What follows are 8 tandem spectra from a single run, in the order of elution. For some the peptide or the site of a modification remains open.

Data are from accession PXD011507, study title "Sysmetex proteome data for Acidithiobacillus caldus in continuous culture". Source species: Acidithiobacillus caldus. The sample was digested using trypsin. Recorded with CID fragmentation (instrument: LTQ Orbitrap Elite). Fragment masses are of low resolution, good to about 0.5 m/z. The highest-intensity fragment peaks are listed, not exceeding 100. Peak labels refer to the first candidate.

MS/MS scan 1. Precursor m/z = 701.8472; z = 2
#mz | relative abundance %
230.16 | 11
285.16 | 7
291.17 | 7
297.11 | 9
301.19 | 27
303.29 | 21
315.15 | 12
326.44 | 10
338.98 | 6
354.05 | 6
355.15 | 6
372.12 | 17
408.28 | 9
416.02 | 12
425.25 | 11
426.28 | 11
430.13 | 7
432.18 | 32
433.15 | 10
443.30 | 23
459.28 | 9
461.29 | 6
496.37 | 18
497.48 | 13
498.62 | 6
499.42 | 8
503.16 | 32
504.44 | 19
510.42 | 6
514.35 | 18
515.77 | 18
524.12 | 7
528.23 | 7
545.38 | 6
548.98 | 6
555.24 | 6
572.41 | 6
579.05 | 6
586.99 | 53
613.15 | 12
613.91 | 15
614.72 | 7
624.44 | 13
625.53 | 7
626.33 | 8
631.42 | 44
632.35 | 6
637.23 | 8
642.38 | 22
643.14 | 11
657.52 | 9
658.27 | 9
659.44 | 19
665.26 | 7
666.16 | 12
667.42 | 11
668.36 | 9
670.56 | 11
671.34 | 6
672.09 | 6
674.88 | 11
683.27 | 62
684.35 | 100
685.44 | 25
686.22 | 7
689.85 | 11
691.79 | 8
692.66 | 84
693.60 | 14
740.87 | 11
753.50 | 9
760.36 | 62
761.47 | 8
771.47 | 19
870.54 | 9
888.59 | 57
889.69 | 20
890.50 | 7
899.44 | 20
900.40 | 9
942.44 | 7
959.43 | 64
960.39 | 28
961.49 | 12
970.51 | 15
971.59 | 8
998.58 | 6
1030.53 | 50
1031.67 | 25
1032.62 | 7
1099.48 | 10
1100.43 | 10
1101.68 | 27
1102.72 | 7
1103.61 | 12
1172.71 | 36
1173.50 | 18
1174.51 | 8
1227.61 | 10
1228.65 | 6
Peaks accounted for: y2 at 303.29, y3 at 432.18, y4 at 503.16, y5 at 631.42, y6 at 760.36, y7 at 888.59, y8 at 959.43, y9 at 1030.53, y9(2+) at 515.77, y10 at 1101.68, y11 at 1172.71, y11(2+) at 586.99, b2 at 230.16, b3 at 301.19, b4 at 372.12, b5 at 443.30, b6 at 514.35, b7 at 642.38, b8 at 771.47, b9 at 899.44, b10 at 970.51, b11 at 1099.48, b12 at 1227.61, y2-H2O at 285.16, b5-H2O at 425.25, b6-H2O at 496.37, b7-H2O at 624.44, b8-H2O at 753.50, precursor-H2O(2+) at 692.66, y3 iso1 at 433.15, b7-H2O iso1 at 625.53, y5 iso1 at 632.35, y6 iso1 at 761.47, y7 iso1 at 889.69, b9 iso1 at 900.40, y8 iso1 at 960.39, b10 iso1 at 971.59, y9 iso1 at 1031.67, y10 iso1 at 1102.72, b12 iso1 at 1228.65
Peptide: TQAAAAQEQAEQR picked at isotope +1 (confidence 99%)

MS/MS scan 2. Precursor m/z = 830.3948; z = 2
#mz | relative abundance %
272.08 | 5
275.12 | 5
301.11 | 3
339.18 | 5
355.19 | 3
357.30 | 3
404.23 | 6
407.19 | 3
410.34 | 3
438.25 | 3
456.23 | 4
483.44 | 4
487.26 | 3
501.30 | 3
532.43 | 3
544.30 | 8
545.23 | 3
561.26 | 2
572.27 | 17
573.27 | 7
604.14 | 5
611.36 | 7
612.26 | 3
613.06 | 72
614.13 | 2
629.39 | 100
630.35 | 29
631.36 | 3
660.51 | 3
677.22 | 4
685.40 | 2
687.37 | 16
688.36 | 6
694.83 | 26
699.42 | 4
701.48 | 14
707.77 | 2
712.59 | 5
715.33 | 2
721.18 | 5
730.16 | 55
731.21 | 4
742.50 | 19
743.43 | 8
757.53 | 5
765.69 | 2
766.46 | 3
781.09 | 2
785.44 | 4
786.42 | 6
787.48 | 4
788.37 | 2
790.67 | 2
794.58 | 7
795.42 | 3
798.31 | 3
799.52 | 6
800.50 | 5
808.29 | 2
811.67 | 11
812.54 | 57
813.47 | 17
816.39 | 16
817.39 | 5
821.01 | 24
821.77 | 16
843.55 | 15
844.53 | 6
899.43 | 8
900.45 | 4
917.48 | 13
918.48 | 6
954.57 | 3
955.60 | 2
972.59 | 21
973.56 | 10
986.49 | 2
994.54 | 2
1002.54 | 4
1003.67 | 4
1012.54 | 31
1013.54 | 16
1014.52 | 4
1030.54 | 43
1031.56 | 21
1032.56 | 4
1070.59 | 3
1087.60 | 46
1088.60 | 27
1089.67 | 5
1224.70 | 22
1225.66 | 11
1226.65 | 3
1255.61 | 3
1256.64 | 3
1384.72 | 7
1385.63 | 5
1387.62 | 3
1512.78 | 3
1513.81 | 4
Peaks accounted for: y4 at 404.23, y5 at 532.43, y6 at 629.39, y7 at 742.50, y8 at 843.55, y9 at 972.59, y10 at 1087.60, y11 at 1224.70, y11(2+) at 613.06, y13(2+) at 730.16, b5 at 572.27, b6 at 687.37, b7 at 816.39, b8 at 917.48, b9 at 1030.54, b11 at 1255.61, b12 at 1384.72, b14 at 1512.78, y6-H2O at 611.36, y9-H2O at 954.57, y10-NH3 at 1070.59, b7-H2O at 798.31, b8-H2O at 899.43, b9-H2O at 1012.54, a4 at 407.19, a9 at 1002.54, a5 or y10(2+) at 544.30, precursor-H2O(2+) at 821.01, b5 iso1 at 573.27, y6-H2O iso1 at 612.26, y6 iso1 at 630.35, b6 iso1 at 688.36, y7 iso1 at 743.43, b7 iso1 at 817.39, y8 iso1 at 844.53, b8-H2O iso1 at 900.45, b8 iso1 at 918.48, y9 iso1 at 973.56, b9-H2O iso1 at 1013.54, b9 iso1 at 1031.56, y10 iso1 at 1088.60, y11 iso1 at 1225.66, b11 iso1 at 1256.64, b12 iso1 at 1385.63
Peptide: AEAYHDETLPQEGAK picked at isotope +1 (confidence 99%)

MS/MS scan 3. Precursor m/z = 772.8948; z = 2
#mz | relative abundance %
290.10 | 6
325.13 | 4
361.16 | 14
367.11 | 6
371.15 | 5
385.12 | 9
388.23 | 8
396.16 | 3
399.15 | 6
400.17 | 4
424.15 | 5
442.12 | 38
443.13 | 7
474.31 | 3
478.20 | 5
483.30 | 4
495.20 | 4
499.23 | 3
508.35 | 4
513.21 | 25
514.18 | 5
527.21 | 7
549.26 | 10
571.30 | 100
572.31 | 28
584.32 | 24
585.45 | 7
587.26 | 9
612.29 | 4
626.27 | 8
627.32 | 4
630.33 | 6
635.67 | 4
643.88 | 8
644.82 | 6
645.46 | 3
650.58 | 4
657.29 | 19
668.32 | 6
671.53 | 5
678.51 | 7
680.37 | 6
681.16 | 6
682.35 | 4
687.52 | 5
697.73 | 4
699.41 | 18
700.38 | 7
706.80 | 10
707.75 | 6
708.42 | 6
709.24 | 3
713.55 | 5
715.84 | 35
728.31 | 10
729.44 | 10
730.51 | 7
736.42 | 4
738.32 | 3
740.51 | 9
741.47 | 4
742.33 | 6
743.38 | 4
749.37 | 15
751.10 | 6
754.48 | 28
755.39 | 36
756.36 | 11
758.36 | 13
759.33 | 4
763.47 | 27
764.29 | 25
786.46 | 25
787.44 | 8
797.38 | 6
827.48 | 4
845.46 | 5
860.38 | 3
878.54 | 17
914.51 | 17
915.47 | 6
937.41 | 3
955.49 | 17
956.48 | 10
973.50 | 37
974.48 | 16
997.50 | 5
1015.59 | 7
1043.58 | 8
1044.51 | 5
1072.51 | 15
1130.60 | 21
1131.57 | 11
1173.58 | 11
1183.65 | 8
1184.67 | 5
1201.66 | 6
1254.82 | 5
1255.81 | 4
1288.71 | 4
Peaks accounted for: y2 at 290.10, y3 at 361.16, y4 at 474.31, y5 at 571.30, y6 at 699.41, y7 at 786.46, y8 at 914.51, y9 at 1043.58, y10 at 1130.60, y11 at 1201.66, y12 at 1288.71, y13(2+) at 680.37, y14(2+) at 715.84, b7 at 630.33, b8 at 758.36, b9 at 845.46, b10 at 973.50, b4-H2O at 325.13, b5-H2O at 396.16, b6-H2O at 483.30, b7-H2O at 612.29, b9-H2O at 827.48, b10-H2O at 955.49, precursor-H2O(2+) at 763.47, y5 iso1 at 572.31, y6 iso1 at 700.38, b8 iso1 at 759.33, y7 iso1 at 787.44, y8 iso1 at 915.47, b10 iso1 at 974.48, y9 iso1 at 1044.51, y10 iso1 at 1131.57
Peptide: LAASASEQSQPIADR picked at isotope +1 (confidence 99%)

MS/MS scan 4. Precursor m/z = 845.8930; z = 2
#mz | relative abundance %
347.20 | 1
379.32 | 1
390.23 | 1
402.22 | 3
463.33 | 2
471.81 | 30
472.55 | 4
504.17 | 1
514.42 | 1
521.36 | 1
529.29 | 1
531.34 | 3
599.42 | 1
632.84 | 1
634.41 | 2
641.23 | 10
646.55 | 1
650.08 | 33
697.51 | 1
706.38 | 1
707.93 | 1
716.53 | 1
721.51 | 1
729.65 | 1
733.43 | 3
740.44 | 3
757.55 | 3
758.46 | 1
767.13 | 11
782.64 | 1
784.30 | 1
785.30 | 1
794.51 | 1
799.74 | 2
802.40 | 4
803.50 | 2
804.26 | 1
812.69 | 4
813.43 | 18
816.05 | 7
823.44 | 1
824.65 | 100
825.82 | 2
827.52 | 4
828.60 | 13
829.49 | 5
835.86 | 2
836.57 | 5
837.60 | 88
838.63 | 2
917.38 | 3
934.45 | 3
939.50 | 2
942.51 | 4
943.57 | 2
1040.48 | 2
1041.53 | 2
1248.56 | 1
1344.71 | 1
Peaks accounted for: y3 at 402.22, y4 at 531.34, y6 at 757.55, y7 at 828.60, y8 at 942.51, y8(2+) at 471.81, y11(2+) at 650.08, b8 at 934.45, y6-NH3 at 740.44, y9-NH3 at 1040.48, b8-NH3 at 917.38, y11-H2O(2+) or y11-NH3(2+) at 641.23, y6 iso1 at 758.46, y7 iso1 at 829.49, y8 iso1 at 943.57
Peptide: (carb)-AYDQIDNAPEERAR (confidence 80%); or something unlisted (confidence 20%)

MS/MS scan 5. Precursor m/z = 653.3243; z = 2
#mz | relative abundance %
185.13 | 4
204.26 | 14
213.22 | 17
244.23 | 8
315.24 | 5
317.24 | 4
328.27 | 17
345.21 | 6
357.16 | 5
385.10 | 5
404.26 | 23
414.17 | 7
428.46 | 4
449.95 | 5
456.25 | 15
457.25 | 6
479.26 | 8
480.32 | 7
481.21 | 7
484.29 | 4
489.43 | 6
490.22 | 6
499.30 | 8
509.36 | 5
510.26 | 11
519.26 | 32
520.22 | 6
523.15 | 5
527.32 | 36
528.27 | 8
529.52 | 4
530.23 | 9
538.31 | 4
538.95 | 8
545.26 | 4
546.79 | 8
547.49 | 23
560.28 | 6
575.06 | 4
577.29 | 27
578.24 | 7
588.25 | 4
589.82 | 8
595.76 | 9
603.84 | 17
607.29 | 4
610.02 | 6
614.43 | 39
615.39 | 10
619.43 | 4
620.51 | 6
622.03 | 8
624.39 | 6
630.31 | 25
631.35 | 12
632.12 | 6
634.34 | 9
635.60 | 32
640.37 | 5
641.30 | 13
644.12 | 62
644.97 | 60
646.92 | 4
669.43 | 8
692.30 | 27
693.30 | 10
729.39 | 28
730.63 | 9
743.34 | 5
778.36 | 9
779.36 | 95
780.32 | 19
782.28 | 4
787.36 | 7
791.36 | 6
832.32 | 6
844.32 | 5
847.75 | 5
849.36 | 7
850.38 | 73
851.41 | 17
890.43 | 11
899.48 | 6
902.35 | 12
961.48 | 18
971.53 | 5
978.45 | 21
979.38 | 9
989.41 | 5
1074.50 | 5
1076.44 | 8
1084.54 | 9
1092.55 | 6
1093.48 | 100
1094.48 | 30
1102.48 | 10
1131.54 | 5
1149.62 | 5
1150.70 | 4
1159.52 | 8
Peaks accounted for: y2 at 204.26, y3 at 317.24, y4 at 404.26, y5 at 519.26, y7 at 779.36, y8 at 850.38, y9 at 978.45, y10 at 1093.48, y10(2+) at 547.49, y11(2+) at 603.84, b2 at 213.22, b3 at 328.27, b4 at 456.25, b5 at 527.32, b7 at 787.36, b8 at 902.35, b9 at 989.41, b10 at 1102.48, b11 at 1159.52, y8-H2O at 832.32, y10-NH3 at 1076.44, b5-H2O at 509.36, b5-NH3 at 510.26, b6-H2O at 640.37, b6-NH3 at 641.30, b10-H2O at 1084.54, a2 at 185.13, a5 at 499.30, a10 at 1074.50, a11 at 1131.54, y6-H2O or a6 at 630.31, y9-NH3 or a9 at 961.48, precursor-H2O(2+) at 644.12, b4 iso1 at 457.25, y5 iso1 at 520.22, b5 iso1 at 528.27, y7 iso1 at 780.32, y8 iso1 at 851.41, y9 iso1 at 979.38, y10 iso1 at 1094.48
Peptide: VLDQAMQ(deam)DSIGK (confidence 98%)

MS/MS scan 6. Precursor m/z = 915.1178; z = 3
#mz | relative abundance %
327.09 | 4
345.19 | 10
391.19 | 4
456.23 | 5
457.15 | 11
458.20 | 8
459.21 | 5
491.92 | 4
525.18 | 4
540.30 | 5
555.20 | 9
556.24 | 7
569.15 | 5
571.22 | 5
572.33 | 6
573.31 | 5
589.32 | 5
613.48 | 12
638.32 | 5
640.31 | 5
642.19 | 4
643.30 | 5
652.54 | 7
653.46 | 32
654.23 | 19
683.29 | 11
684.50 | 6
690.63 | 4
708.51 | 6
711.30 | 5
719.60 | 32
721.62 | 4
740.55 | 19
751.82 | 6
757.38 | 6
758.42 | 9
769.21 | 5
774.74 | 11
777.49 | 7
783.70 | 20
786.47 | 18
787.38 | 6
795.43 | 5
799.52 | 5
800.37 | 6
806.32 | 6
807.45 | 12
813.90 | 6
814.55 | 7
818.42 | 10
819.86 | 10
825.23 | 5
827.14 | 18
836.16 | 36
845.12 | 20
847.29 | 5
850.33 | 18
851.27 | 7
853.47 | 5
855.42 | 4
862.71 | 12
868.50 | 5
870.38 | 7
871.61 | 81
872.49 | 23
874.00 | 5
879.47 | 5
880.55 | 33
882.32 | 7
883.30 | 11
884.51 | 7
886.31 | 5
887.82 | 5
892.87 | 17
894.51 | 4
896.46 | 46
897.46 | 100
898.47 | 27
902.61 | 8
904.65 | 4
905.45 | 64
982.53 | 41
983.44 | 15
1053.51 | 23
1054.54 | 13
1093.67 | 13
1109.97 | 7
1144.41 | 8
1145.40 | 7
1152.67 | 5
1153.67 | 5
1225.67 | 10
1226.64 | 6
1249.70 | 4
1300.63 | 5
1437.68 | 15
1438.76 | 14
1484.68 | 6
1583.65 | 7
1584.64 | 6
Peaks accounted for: y6 at 643.30, y9 at 982.53, y10 at 1053.51, y11 at 1152.67, y14(2+) at 721.62, b13 at 1300.63, b14(2+) at 708.51, b15(2+) at 751.82, b16(2+) at 795.43, b17(2+) at 845.12, b18(2+) at 880.55, b22(2+) at 1093.67, b25(2+) at 1249.70, b15-H2O at 1484.68, b16-H2O(2+) at 786.47, b17-H2O(2+) at 836.16, b18-H2O(2+) at 871.61, y9 iso1 at 983.44, y10 iso1 at 1054.54
Peptide: RQTQNSGPATAGMDSSVAPELSSPQPK picked at isotope +2 (confidence 90%)

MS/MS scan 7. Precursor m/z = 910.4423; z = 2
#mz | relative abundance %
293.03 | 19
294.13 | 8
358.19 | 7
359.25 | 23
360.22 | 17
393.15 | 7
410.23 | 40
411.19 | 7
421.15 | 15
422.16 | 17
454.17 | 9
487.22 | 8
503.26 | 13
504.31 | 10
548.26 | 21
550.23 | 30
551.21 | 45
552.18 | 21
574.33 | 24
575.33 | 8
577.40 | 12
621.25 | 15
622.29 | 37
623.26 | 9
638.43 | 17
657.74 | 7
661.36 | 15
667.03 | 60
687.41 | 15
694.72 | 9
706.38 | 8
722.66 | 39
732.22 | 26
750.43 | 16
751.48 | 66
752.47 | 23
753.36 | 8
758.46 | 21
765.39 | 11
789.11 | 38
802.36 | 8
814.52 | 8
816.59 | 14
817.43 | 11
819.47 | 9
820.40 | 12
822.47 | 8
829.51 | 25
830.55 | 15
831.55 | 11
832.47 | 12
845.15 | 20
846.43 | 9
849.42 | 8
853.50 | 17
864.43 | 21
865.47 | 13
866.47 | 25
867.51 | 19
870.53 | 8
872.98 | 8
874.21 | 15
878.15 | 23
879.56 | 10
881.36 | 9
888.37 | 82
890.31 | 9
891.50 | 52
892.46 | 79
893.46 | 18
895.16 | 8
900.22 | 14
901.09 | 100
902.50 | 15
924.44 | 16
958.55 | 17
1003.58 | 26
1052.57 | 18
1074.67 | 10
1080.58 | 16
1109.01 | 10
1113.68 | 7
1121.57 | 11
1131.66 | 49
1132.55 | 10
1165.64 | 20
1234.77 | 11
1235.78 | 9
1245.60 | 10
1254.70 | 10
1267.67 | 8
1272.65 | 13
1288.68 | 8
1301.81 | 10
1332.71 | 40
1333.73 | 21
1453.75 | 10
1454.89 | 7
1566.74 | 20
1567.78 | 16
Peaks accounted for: y4 at 503.26, y5 at 574.33, y6 at 687.41, y7 at 758.46, y8 at 829.51, y9 at 958.55, y10 at 1121.57, y12 at 1332.71, y12(2+) at 667.03, y14(2+) at 789.11, y15(2+) at 853.50, b3 at 358.19, b4 at 487.22, b11 at 1245.60, b13 at 1453.75, b14 at 1566.74, y12-H2O(2+) at 657.74, a12 at 1288.68, precursor-H2O(2+) at 901.09, y5 iso1 at 575.33, y8 iso1 at 830.55, y12 iso1 at 1333.73, b13 iso1 at 1454.89, b14 iso1 at 1567.78
Peptide: IEDEPNYEAALAHLPH picked at isotope +1 (confidence 99%)

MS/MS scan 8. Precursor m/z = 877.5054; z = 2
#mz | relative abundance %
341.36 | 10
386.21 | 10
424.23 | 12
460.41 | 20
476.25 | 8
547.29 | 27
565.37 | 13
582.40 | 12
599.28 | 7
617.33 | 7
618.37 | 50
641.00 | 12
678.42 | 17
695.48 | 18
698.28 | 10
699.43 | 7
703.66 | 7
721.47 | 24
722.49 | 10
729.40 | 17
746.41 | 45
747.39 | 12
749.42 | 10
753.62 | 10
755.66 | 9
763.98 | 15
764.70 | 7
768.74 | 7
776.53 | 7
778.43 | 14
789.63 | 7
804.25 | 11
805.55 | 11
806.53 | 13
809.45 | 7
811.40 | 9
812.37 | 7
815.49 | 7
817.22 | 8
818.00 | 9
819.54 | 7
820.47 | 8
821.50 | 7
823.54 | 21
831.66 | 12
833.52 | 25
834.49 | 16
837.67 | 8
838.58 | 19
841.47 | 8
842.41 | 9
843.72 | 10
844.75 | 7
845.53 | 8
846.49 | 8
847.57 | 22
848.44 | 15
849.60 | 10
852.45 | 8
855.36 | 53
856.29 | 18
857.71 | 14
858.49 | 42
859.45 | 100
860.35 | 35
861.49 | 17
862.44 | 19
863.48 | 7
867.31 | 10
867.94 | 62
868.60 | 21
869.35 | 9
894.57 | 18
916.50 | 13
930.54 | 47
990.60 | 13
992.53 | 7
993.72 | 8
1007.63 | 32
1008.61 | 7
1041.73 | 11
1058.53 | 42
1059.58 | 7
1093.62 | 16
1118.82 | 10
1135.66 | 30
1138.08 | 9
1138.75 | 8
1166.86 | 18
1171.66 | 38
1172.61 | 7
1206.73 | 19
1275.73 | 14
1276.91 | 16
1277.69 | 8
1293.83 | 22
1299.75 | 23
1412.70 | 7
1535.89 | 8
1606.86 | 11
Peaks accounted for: y4 at 460.41, y5 at 547.29, y6 at 618.37, y7 at 746.41, y8 at 859.45, y9 at 930.54, y10 at 1058.53, y11 at 1171.66, y12 at 1299.75, y13 at 1412.70, y14(2+) at 763.98, y15(2+) at 820.47, b3 at 341.36, b5 at 582.40, b6 at 695.48, b7 at 823.54, b8 at 894.57, b9 at 1007.63, b10 at 1135.66, b11 at 1206.73, b12 at 1293.83, b14 at 1535.89, b15 at 1606.86, y7-NH3 at 729.40, y8-H2O at 841.47, b5-NH3 at 565.37, b6-NH3 at 678.42, b7-H2O at 805.55, b7-NH3 at 806.53, b9-NH3 at 990.60, b12-H2O at 1275.73, precursor-H2O(2+) at 867.94, y7 iso1 at 747.39, y8 iso1 at 860.35, b9 iso1 at 1008.61, y10 iso1 at 1059.58, y11 iso1 at 1172.61
Peptide: ILNLQLQALQASNQAK picked at isotope +1 (confidence 99%)